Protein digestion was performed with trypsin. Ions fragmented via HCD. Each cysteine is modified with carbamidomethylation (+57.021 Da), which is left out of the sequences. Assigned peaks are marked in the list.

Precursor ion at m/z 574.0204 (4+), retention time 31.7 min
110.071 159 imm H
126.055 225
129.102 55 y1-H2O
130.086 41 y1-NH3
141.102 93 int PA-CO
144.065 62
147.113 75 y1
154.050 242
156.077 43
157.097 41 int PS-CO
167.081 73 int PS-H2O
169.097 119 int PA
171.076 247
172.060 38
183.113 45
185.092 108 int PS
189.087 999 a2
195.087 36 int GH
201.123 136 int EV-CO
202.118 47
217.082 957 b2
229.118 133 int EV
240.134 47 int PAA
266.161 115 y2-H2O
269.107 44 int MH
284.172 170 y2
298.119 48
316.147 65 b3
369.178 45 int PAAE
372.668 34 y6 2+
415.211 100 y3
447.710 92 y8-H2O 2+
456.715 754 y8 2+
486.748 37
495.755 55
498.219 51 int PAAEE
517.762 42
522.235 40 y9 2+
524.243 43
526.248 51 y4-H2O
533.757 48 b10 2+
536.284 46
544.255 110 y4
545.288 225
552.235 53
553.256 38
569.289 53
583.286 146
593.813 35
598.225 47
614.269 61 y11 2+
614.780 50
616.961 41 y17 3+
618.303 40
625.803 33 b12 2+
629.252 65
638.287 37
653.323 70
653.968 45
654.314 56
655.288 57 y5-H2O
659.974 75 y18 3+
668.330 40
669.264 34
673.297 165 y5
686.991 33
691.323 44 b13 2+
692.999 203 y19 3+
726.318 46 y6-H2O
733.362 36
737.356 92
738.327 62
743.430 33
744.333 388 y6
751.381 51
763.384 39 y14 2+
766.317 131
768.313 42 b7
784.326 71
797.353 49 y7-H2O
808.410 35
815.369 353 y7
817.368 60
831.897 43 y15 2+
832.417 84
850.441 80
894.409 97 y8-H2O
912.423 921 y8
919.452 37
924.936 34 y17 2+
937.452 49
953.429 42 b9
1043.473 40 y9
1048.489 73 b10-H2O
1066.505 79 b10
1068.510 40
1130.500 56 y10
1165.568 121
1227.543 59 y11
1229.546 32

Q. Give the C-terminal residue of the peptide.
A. K, lysine.

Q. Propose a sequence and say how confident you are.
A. SEVEEGHGKLPSMPAAEEMHK (high, 99%)

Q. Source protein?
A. Protein ITPRID2 (ITPRID2, P28290), residues 1192 to 1212.

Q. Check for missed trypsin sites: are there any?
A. The number of missed sites is 1: after K9.

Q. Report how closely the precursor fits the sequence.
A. From the calculated m/z, 574.0201, an error of +0.4 ppm follows.